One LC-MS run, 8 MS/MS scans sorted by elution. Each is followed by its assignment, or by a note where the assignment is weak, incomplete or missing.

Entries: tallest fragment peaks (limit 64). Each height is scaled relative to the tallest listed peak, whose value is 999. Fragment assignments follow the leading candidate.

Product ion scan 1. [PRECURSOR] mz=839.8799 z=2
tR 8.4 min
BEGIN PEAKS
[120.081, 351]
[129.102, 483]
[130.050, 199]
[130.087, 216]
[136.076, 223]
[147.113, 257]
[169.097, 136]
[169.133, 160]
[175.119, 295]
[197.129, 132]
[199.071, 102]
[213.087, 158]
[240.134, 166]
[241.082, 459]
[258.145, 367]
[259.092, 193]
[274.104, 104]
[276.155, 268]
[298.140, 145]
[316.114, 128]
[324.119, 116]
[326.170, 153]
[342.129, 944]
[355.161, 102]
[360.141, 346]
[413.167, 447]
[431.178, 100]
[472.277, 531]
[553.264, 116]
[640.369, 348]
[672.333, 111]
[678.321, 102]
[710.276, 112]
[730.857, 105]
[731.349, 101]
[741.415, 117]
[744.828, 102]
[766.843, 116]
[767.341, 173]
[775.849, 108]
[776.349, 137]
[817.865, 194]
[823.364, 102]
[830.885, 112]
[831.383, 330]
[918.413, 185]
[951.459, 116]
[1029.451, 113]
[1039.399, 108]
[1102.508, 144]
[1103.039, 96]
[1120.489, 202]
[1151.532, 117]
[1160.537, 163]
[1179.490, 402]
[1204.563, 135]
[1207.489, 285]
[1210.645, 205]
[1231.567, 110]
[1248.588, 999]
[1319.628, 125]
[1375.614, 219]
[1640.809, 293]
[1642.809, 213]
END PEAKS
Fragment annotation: 147.113 y1 +K | 276.155 y2 +E | 472.277 y4 +PV | 640.369 y6 +PA | 741.415 y7 +T | 1039.399 b10 | 1207.489 b12 +PA | 129.102 y1-H2O | 130.087 y1-NH3 | 258.145 y2-H2O | 199.071 b2-H3PO4 | 1179.490 a12 | 830.885 precursor-H2O++ | 240.134 APA internal | 298.140 PAE internal | 326.170 PVE internal
Plausible peptides:
#1 S(+79.97)ETAPAETATPAPVEK: weak
#2 SET(+79.97)APAETATPAPVEK: very weak

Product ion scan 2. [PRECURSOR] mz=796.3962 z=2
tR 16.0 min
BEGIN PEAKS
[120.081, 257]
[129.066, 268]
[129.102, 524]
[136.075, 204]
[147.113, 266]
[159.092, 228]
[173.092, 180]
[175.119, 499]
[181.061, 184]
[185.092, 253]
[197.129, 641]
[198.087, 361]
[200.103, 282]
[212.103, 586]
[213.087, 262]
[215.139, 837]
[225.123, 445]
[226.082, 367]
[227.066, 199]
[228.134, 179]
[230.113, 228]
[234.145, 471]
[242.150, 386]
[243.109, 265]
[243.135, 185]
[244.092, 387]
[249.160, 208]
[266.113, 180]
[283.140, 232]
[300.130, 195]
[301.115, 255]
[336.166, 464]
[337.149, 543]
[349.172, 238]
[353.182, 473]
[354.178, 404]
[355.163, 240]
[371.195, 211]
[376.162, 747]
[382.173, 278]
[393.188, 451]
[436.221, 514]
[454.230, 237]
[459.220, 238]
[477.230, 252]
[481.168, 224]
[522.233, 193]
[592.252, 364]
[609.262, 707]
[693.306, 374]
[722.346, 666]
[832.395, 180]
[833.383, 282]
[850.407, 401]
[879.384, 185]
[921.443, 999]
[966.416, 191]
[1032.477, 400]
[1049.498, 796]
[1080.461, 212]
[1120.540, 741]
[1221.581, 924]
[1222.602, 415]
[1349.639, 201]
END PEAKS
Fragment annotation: 175.119 y1 +R | 393.188 y2 +W(+31.99) | 522.233 y3 +E | 609.262 y4 +S | 722.346 y5 +L | 850.407 y6 +Q | 921.443 y7 +A | 1049.498 y8 +Q | 1120.540 y9 +A | 1221.581 y10 +T | 1349.639 y11 +Q | 243.135 b2 +EL | 371.195 b3 +Q | 376.162 y2-NH3 | 832.395 y6-H2O | 833.383 y6-NH3 | 1032.477 y8-NH3 | 225.123 b2-H2O | 353.182 b3-H2O | 454.230 b4-H2O | 215.139 a2 | 173.092 TA internal | 200.103 AQ internal | 212.103 QT-H2O internal | 230.113 QT internal | 242.150 LQ internal | 159.092 imm W
Plausible peptides:
#1 ELQTAQAQLSEW(+31.99)R: strong
Species: Homo sapiens

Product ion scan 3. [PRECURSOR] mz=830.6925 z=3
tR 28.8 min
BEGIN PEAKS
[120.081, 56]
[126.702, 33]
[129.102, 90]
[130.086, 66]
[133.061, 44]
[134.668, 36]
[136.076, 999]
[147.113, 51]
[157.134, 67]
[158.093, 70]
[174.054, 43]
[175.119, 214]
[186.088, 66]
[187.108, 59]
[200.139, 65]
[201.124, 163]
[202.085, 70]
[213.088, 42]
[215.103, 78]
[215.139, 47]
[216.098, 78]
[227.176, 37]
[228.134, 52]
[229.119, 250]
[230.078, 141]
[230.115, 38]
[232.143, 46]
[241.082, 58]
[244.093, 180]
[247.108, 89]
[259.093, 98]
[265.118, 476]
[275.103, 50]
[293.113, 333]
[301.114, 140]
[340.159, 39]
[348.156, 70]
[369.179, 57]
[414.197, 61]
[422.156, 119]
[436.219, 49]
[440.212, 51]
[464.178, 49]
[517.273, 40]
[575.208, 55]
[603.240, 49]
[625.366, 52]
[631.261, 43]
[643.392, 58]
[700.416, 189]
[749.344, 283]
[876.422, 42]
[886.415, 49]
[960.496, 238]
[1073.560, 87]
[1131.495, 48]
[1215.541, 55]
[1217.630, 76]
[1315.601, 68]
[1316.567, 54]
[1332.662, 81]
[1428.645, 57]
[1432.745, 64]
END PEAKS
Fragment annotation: 147.113 y1 +K | 436.219 y3 +AW(+31.99) | 749.344 y6 +PTD | 886.415 y7 +H | 1131.495 y9 +MN | 293.113 b2 +YE | 422.156 b3 +E | 129.102 y1-H2O | 130.086 y1-NH3 | 348.156 y2-NH3 | 631.261 y10-NH3++ | 275.103 b2-H2O | 265.118 a2 | 301.114 DNA internal | 414.197 DNAI internal | 464.178 YDNA internal | 603.240 PTDAW(+31.99) internal | 136.076 imm Y
Plausible peptides:
#1 YEEYDNAIITM(+15.99)MNHPTDAW(+31.99)K: very weak

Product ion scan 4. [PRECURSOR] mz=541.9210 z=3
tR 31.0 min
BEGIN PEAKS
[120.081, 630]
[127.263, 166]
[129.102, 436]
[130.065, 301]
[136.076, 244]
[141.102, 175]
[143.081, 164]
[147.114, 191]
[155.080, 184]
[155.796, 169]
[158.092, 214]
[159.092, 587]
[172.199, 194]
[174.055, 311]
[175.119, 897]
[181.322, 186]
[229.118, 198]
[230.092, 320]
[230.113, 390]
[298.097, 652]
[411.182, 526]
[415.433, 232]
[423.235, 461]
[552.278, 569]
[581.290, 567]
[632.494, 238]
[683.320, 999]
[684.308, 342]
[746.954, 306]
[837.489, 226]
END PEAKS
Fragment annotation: 175.119 y1 +R | 423.235 y3 +FT | 552.278 y4 +E | 683.320 y5 +M | 298.097 b2 +C(+57.02)H | 411.182 b3 +L | 581.290 b5 +LG | 158.092 y1-NH3 | 120.081 imm F
Plausible peptides:
#1 C(+57.02)HLLGM(+15.99)NVMEFTR: very strong
Species: Homo sapiens

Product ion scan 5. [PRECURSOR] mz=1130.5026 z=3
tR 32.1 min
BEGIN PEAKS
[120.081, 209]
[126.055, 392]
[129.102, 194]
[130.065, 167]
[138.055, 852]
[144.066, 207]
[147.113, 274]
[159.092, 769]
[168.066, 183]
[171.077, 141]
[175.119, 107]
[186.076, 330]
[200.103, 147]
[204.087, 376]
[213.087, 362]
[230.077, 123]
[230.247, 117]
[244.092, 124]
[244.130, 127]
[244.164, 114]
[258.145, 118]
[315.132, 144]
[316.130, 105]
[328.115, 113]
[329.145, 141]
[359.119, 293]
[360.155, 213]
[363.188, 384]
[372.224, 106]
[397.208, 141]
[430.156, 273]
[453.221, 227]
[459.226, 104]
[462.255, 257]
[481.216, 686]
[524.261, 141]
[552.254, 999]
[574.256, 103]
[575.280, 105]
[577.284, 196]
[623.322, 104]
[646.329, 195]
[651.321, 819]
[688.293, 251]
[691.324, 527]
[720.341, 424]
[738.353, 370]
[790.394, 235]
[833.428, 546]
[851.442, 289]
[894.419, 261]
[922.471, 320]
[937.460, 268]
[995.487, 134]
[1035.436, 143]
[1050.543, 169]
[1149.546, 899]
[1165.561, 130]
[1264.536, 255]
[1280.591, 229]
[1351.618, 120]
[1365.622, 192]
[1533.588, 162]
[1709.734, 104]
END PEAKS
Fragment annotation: 147.113 y1 +K | 363.188 y3 +SE | 462.255 y4 +V | 577.284 y5 +D | 691.324 y6 +N | 790.394 y7 +V | 937.460 y8 +F | 1149.546 y10 +PD | 575.280 y10++ | 1365.622 y12 +TD | 481.216 b5 | 552.254 b6 +A | 651.321 b7 +V | 738.353 b8 +S | 851.442 b9 +I | 922.471 b10 +A | 1050.543 b11 +Q | 1165.561 b12 +D | 1280.591 b13 +D | 1351.618 b14 +A | 1709.734 b18 | 129.102 y1-H2O | 258.145 y2-H2O | 720.341 b8-H2O | 833.428 b9-H2O | 453.221 a5 | 524.261 a6 | 200.103 AQ internal | 213.087 DP internal | 230.077 ND internal | 244.092 QD internal | 315.132 AQD internal | 316.130 WE internal | 328.115 DPD internal | 329.145 VND internal | 359.119 QDD internal | 360.155 PDF internal | 430.156 AQDD internal | 459.226 PDFV internal | 688.293 PDFVND internal | 120.081 imm F | 159.092 imm W
Plausible peptides:
#1 (+57.02)-ASAGHAVSIAQDDAGADDWETDPDFVNDVSEK: weak
#2 ASAGH(+57.02)AVSIAQDDAGADDWETDPDFVNDVSEK: very weak

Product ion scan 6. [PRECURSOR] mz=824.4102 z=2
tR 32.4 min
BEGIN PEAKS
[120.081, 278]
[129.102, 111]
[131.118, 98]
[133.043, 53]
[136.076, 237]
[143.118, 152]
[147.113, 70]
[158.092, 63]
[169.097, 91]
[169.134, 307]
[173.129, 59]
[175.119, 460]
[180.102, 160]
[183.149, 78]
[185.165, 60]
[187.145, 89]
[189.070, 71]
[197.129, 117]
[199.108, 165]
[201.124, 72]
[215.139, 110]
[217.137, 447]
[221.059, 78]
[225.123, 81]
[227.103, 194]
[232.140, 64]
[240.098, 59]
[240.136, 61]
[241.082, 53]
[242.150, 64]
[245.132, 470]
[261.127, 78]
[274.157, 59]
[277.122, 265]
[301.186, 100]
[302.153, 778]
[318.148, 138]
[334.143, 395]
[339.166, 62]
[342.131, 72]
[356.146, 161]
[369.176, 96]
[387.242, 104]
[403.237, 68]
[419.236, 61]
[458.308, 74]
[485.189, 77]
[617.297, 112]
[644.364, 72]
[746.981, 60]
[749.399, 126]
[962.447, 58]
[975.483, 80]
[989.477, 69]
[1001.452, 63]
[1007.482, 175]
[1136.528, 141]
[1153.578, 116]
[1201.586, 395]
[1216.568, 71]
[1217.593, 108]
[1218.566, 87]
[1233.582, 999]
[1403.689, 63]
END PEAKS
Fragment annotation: 175.119 y1 +R | 458.308 y4 +GLL | 749.399 y6 +QM(+31.99) | 1007.482 y8 +EE | 1136.528 y9 +E | 1233.582 y10 +P | 617.297 y10++ | 1403.689 y12 +GI | 245.132 b2 +IM | 302.153 b3 +G | 158.092 y1-NH3 | 989.477 y8-H2O | 217.137 a2 | 274.157 a3 | 189.070 MG internal | 199.108 PE-CO internal | 221.059 M(+31.99)G internal | 227.103 PE internal | 334.143 M(+31.99)GL internal | 356.146 PEE internal | 485.189 PEEE internal
Plausible peptides:
#1 IMGIPEEEQM(+31.99)GLLR: strong
Species: Homo sapiens

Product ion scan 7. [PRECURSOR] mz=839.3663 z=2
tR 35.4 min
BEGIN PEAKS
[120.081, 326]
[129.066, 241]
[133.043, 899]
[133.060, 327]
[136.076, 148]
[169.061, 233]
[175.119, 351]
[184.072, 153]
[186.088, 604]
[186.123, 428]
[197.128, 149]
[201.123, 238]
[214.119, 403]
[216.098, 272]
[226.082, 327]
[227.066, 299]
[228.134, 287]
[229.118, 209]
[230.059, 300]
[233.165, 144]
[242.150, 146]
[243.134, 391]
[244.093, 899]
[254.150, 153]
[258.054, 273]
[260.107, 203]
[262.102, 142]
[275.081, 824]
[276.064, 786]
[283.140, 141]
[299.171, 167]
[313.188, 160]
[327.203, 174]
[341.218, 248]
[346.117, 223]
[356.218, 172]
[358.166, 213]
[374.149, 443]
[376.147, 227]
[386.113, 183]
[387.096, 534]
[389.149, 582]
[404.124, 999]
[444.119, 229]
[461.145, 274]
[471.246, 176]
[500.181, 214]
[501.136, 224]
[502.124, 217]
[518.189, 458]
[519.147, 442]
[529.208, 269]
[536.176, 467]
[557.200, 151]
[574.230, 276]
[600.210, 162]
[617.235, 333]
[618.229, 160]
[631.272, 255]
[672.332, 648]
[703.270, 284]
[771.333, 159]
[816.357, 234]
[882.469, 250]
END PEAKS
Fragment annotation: 133.060 y1 +N | 262.102 y2 +E | 376.147 y3 +N | 536.176 y4 +C(+57.02) | 186.088 b2 +GQ | 346.117 b3 +C(+57.02) | 461.145 b4 +D | 574.230 b5 +L | 703.270 b6 +E | 816.357 b7 +L | 244.093 y2-H2O | 519.147 y4-NH3 | 617.235 y5-H2O | 169.061 b2-NH3 | 444.119 b4-NH3 | 557.200 b5-NH3 | 327.203 INV internal | 341.218 LIN internal | 356.218 LEL internal | 374.149 NVC(+57.02) internal | 389.149 C(+57.02)DL internal | 404.124 QC(+57.02)D internal | 471.246 DLEL internal | 518.189 C(+57.02)DLE internal | 133.043 imm C(cam)
Plausible peptides:
#1 GQC(+57.02)DLELINVC(+57.02)NEN: very strong
Species: Homo sapiens

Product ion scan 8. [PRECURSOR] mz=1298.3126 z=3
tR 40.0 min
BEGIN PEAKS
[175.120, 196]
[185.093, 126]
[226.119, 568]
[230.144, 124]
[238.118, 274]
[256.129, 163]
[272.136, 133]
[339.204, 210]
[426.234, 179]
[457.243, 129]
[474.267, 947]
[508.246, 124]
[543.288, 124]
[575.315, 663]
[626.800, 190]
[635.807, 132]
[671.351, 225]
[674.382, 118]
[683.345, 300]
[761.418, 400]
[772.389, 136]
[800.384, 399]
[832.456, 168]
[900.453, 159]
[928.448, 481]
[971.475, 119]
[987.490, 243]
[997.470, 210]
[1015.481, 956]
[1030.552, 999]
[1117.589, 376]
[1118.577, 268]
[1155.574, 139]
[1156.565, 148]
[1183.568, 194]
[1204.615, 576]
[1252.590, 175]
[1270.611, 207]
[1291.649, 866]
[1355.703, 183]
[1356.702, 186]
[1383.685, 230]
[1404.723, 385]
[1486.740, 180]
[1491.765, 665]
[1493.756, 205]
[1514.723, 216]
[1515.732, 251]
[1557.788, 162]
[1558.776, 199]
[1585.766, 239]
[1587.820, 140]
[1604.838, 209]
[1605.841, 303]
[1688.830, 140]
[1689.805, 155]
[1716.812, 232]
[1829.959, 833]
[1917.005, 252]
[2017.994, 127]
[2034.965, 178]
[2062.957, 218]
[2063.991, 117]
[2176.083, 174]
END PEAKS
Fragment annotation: 175.120 y1 +R | 474.267 y4 +PTT | 575.315 y5 +T | 674.382 y6 +V | 761.418 y7 +S | 832.456 y8 +A | 1030.552 y10 +PT | 1117.589 y11 +S | 1204.615 y12 +S | 1291.649 y13 +S | 1404.723 y14 +L | 1491.765 y15 +S | 1604.838 y16 +L | 1829.959 y18 +PQ | 1917.005 y19 +S | 2176.083 y22 +GTT | 272.136 b2 +RD | 543.288 b5 +ISA | 671.351 b6 +Q | 800.384 b7 +E | 928.448 b9 +GA | 1015.481 b10 +S | 508.246 b10++ | 1183.568 b12 +PA | 1270.611 b13 +S | 635.807 b13++ | 1383.685 b14 +L | 1514.723 b15 +M | 1585.766 b16 +A | 1716.812 b17 +M | 2062.957 b21 | 457.243 y4-NH3 | 1587.820 y16-NH3 | 997.470 b10-H2O | 1252.590 b13-H2O | 626.800 b13-H2O++ | 683.345 b14-H2O++ | 900.453 a9 | 987.490 a10 | 1155.574 a12 | 1486.740 a15 | 2034.965 a21 | 185.093 SP internal | 226.119 PQ internal | 238.118 ASP-H2O internal | 256.129 ASP internal | 339.204 PQL internal | 426.234 SPQL internal | 1515.732 b15 isotope | 1605.841 y16 isotope
Plausible peptides:
#1 RDISAQEGASPASLMAMGTTSPQLSLSSSPTASVTPTTR with an M+1 precursor: very strong
Species: Homo sapiens

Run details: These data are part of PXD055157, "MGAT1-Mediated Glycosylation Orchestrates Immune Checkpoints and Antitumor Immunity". Sampled organism(s): Homo sapiens. The study examines how the glycosyltransferase MGAT1 controls CD73 glycosylation, dimerization and membrane translocation, driving immune evasion in triple-negative breast cancer. For the proteomics, Flag-tagged MGAT1 and its binding partners were immunopurified from MDA-MB-468 cells, with wild-type cells as the control, and identified by LC-MS/MS. Sample conditions: strain: MDA-MB-468; material: cell lysate; extract: anti-Flag immunopurification, on-bead digest. Protease: trypsin. Measured on Q Exactive Plus (HCD).